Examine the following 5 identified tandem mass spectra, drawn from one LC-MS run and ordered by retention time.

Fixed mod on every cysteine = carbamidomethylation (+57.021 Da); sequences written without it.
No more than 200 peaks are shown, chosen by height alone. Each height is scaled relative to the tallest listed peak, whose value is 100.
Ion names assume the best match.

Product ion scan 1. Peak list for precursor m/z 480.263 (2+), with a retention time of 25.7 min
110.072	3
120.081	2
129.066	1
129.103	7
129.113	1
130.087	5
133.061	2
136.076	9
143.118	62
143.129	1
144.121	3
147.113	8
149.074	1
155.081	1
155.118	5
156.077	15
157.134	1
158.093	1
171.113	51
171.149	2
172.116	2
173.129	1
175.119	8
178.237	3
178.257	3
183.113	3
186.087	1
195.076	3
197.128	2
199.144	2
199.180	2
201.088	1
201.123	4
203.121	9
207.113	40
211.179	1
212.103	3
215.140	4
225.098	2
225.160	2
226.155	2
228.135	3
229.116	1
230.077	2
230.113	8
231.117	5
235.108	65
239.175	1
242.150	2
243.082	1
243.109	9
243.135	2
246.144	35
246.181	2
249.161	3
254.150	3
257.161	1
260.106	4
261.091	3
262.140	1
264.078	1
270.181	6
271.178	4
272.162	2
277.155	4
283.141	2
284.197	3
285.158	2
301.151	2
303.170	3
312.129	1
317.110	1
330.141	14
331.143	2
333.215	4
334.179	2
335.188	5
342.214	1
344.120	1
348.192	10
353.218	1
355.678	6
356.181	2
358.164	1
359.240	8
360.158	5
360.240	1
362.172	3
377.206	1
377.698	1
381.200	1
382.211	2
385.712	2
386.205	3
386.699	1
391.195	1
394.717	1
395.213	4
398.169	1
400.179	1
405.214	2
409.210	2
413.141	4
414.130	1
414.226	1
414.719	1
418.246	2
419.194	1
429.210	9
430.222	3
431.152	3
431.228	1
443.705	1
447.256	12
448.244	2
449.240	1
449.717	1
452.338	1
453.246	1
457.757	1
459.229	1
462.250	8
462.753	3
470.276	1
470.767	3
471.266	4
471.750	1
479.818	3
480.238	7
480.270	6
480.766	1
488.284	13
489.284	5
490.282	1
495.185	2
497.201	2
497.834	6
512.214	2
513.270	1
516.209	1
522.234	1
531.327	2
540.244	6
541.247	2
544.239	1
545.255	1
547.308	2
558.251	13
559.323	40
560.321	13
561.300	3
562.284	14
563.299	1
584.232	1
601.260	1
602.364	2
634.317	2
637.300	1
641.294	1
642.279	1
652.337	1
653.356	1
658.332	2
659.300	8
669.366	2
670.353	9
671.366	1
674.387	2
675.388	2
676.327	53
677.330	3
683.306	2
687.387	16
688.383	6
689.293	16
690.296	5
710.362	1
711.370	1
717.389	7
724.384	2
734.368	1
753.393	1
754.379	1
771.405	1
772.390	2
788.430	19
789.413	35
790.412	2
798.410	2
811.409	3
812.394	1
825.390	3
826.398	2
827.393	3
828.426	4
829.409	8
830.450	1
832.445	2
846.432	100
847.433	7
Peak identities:
ion	m/z
y1	147.113
y2	246.181
y3	333.215
y4	447.256
y5	562.284
y6	676.327
y7	789.413
y7²⁺	395.213
y8	846.432
b2	171.113
b3	284.197
b5	513.270
y1-H2O	129.103
y1-NH3	130.087
y5-NH3	545.255
y6-NH3	659.300
y7-H2O	771.405
y7-NH3	772.390
y7-H2O²⁺	386.205
y7-NH3²⁺	386.699
y8-H2O	828.426
y8-NH3	829.409
y8-H2O²⁺	414.719
a2	143.118
prec-NH3²⁺	471.750
int LN	228.135
int ND	230.077
int NSV-H2O	283.141
int GLN	285.158
int NSV	301.151
int DNS	317.110
int NDN	344.120
int NDNS	431.152
a2 13C	144.121
b2 13C	172.116
y6 13C	677.330
y7 13C	790.412
y8 13C	847.433
Best candidate: LGLNDNSVK (prob. 99%)

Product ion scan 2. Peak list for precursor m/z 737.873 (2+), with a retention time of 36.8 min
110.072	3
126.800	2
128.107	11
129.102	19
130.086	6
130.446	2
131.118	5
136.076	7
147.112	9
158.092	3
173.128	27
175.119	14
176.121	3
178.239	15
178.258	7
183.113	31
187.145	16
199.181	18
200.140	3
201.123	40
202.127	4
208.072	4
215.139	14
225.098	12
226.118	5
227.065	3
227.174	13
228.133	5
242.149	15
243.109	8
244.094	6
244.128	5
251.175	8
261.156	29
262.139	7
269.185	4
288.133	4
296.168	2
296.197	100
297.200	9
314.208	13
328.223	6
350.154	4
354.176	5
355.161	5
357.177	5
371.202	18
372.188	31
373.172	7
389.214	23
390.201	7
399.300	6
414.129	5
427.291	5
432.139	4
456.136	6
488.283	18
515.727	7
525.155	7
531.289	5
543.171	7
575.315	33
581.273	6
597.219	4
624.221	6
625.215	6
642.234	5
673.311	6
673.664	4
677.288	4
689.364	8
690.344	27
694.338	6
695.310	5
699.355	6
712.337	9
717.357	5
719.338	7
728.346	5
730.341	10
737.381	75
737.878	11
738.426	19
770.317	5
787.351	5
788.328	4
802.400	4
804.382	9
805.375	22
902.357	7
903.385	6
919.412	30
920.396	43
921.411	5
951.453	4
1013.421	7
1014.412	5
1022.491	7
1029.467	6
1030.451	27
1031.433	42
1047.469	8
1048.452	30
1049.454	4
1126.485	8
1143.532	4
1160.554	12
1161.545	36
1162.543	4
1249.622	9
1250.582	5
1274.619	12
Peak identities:
ion	m/z
y1	147.112
y2	261.156
y3	389.214
y4	488.283
y5	575.315
y6	690.344
y7	805.375
y8	920.396
y9	1048.452
y10	1161.545
y10²⁺	581.273
y11	1274.619
b2	201.123
b3	314.208
b4	427.291
y1-H2O	129.102
y1-NH3	130.086
y2-NH3	244.128
y3-H2O	371.202
y3-NH3	372.188
y6-NH3	673.311
y7-H2O	787.351
y9-H2O	1030.451
y9-NH3	1031.433
y9-H2O²⁺	515.727
y10-H2O	1143.532
b2-H2O	183.113
b3-H2O	296.197
a2	173.128
a4	399.300
prec²⁺	737.878
int TI-CO	187.145
int IL-CO	199.181
int VQ-CO	200.140
int TI	215.139
int IL	227.174
int VQ	228.133
int LQ	242.149
int QN	243.109
int QD	244.094
int TIL	328.223
int LQD	357.177
b2 13C	202.127
b3-H2O 13C	297.200
y9 13C	1049.454
y10 13C	1162.543
Best candidate: VTILQDDN(+0.98)SVQNK (prob. 95%)

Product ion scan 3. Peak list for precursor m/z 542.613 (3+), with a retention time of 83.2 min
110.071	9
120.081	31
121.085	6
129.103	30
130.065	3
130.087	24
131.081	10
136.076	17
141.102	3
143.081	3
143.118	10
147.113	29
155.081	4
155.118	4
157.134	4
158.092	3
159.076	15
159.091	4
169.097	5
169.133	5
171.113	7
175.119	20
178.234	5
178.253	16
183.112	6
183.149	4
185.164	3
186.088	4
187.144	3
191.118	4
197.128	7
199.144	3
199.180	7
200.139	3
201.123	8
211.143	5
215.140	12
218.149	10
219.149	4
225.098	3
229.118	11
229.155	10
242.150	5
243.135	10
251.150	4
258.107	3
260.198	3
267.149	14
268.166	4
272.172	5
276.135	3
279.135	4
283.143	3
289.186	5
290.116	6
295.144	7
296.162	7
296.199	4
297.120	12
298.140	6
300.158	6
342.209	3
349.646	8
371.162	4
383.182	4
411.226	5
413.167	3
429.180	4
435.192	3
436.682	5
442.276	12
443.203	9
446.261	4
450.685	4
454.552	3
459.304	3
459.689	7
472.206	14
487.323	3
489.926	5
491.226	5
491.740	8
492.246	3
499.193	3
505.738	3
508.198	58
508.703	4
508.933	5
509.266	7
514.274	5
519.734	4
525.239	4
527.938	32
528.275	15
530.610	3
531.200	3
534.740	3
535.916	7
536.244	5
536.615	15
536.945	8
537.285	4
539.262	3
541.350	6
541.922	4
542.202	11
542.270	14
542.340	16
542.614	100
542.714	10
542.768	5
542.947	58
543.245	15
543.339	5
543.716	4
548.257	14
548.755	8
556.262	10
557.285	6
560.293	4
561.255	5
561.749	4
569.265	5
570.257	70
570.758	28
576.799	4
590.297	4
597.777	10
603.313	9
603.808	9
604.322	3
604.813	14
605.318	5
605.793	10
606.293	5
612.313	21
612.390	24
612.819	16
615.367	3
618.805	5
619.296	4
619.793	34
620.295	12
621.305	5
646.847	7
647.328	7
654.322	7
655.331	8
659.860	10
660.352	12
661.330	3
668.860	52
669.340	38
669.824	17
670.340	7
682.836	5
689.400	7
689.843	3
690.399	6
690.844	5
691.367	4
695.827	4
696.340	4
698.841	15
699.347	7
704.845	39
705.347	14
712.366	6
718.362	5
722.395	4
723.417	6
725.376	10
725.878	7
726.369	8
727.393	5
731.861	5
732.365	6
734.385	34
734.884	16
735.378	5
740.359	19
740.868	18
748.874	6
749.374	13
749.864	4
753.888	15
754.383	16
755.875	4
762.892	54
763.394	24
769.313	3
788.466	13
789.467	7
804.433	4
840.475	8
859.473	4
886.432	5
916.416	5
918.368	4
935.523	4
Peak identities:
ion	m/z
y1	147.113
y2	218.149
y3	289.186
y5	487.323
y6	654.322
y11²⁺	576.799
y12²⁺	612.313
y13²⁺	668.860
y14²⁺	734.385
y14³⁺	489.926
y15²⁺	762.892
y15³⁺	508.933
b2	159.076
b3	290.116
y1-H2O	129.103
y1-NH3	130.087
y2-H2O	200.139
y2-NH3	201.123
y7-H2O	749.374
y12-H2O²⁺	603.313
y13-H2O²⁺	659.860
y13-NH3²⁺	660.352
y14-H2O²⁺	725.376
y15-H2O²⁺	753.888
y15-NH3²⁺	754.383
a2	131.081
prec-H2O³⁺	536.615
prec³⁺	542.614
int VAA	242.150
y15³⁺ 13C	509.266
prec-H2O³⁺ 13C	536.945
prec³⁺ 13C	542.947
y12²⁺ 13C	612.819
y14-H2O²⁺ 13C	725.878
y14²⁺ 13C	734.884
y15²⁺ 13C	763.394
Best candidate: TGMLANTGIIEVVAAK with a calcium ion in place of two protons (+37.947 Da); the site is not settled (prob. 90%)

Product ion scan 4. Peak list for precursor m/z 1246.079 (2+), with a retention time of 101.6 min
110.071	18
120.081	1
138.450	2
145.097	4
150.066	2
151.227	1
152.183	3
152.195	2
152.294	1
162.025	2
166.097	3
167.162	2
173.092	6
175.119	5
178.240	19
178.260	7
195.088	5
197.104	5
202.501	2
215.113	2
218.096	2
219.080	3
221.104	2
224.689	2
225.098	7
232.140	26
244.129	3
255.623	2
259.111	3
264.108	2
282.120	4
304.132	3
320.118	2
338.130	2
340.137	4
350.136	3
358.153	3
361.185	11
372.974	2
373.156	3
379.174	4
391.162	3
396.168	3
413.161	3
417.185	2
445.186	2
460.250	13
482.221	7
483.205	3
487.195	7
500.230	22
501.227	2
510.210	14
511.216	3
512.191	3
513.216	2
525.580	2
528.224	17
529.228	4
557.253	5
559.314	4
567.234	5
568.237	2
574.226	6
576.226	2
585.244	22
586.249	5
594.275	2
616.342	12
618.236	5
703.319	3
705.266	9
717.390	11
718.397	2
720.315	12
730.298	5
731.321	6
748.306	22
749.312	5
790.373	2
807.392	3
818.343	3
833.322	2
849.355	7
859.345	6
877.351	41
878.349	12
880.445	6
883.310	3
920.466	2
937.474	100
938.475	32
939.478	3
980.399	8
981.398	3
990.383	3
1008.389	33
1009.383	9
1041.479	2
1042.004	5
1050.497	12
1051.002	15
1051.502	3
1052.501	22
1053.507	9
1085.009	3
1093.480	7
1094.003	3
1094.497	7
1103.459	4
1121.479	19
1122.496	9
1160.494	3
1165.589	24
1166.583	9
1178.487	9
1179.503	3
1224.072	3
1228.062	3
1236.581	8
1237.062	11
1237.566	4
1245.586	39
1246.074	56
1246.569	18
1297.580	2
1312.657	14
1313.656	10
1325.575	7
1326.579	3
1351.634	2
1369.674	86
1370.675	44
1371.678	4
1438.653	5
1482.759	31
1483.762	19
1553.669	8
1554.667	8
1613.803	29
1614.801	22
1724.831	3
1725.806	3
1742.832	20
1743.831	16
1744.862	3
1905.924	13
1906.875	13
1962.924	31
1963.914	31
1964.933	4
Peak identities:
ion	m/z
y1	175.119
y2	232.140
y3	361.185
y4	460.250
y5	559.314
y6	616.342
y7	717.390
y8	880.445
y9	937.474
y10	1052.501
y11	1165.589
y12	1312.657
y13	1369.674
y14	1482.759
y15	1613.803
y15²⁺	807.392
y16	1742.832
y17	1905.924
y18	1962.924
y19²⁺	1050.497
y20²⁺	1094.003
b2	173.092
b3	304.132
b4	391.162
b5	528.224
b6	585.244
b7	748.306
b8	877.351
b9	1008.389
b10	1121.479
b11	1178.487
b12	1325.575
b13	1438.653
b14	1553.669
y2-NH3	215.113
y16-H2O	1724.831
y16-NH3	1725.806
y19-H2O²⁺	1041.479
y20-H2O²⁺	1085.009
b4-H2O	373.156
b5-H2O	510.210
b6-H2O	567.234
b7-H2O	730.298
b8-H2O	859.345
b9-H2O	990.383
b10-H2O	1103.459
b11-H2O	1160.494
a2	145.097
a5	500.230
a6	557.253
a7	720.315
a8	849.355
a9	980.399
a10	1093.480
prec-H2O²⁺	1236.581
prec-NH3²⁺	1237.062
int HG	195.088
int SH-CO	197.104
int MS	219.080
int SH	225.098
int SHG-H2O	264.108
int SHG	282.120
int GYE	350.136
int HGY	358.153
int MSHG	413.161
int SHGY	445.186
int HGYE	487.195
H immonium	110.071
F immonium	120.081
b5-H2O 13C	511.216
b5 13C	529.228
b6-H2O 13C	568.237
b6 13C	586.249
y7 13C	718.397
b7 13C	749.312
b8 13C	878.349
y9 13C	938.475
y9 13C2	939.478
a9 13C	981.398
b9 13C	1009.383
y19²⁺ 13C	1051.002
y19²⁺ 13C2	1051.502
y10 13C	1053.507
y20²⁺ 13C	1094.497
y11 13C	1166.583
prec-NH3²⁺ 13C	1237.566
y12 13C	1313.656
b12 13C	1326.579
y13 13C	1370.675
y13 13C2	1371.678
y14 13C	1483.762
b14 13C	1554.667
y15 13C	1614.801
y16 13C	1743.831
y18 13C	1963.914
y18 13C2	1964.933
Best candidate: TAMSHGYEMIGFLDGYTGVVEGR selected as M+1 (prob. 99%)

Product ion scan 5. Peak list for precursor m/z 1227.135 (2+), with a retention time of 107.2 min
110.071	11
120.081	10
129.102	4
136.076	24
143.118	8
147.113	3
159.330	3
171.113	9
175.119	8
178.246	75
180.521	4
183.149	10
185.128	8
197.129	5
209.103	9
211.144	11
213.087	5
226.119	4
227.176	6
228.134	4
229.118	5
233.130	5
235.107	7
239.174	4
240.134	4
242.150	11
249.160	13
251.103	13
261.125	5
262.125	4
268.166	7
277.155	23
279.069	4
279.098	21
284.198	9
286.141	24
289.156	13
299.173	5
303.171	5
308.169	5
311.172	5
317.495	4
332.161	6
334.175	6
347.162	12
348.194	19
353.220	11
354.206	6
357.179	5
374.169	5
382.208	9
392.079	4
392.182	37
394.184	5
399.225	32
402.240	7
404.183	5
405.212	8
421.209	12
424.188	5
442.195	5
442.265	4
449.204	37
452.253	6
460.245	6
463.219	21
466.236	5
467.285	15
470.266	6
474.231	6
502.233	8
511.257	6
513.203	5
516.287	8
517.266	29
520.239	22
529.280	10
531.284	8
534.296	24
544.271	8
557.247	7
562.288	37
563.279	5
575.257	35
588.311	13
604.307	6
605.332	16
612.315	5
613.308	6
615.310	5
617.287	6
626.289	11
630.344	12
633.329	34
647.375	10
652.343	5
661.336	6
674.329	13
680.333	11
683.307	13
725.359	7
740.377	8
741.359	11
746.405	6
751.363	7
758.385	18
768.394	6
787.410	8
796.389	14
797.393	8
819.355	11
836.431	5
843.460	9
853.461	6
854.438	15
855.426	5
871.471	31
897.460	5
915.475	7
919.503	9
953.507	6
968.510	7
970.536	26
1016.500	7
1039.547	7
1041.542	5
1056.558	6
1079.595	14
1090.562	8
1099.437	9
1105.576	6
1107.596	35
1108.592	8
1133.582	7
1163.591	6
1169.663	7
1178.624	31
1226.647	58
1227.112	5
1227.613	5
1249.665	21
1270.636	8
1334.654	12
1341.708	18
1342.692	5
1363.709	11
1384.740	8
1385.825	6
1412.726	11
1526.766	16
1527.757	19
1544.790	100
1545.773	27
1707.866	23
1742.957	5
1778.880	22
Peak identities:
ion	m/z
y5	575.257
y6	674.329
y7	787.410
y8	915.475
y10	1163.591
y12	1334.654
y14	1544.790
y15	1707.866
y15²⁺	854.438
y16	1778.880
b2	171.113
b3	284.198
b4	399.225
b5	562.288
b7	746.405
y2-NH3	279.098
y14-H2O	1526.766
y14-NH3	1527.757
y20-NH3²⁺	1133.582
b5-H2O	544.271
a2	143.118
a5	534.296
int PLG	268.166
int GID	286.141
int AYP	332.161
int YIA	348.194
int PLGN	382.208
int IDY	392.182
int HAAN	394.184
int TQIV	442.265
int GIDY	449.204
int DYIA	463.219
int YIAY	511.257
int PLGNF	529.280
H immonium	110.071
F immonium	120.081
Y immonium	136.076
Best candidate: LGIDYIAYPLGNFTQIVHAANY (prob. 99%)

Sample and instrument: The sample originates from Moorella thermoacetica ATCC 39073. Recorded for this sample: strain: ATCC 39073. Protein digestion was performed with trypsin. Spectra from Orbitrap Fusion Lumos, fragmentation method HCD.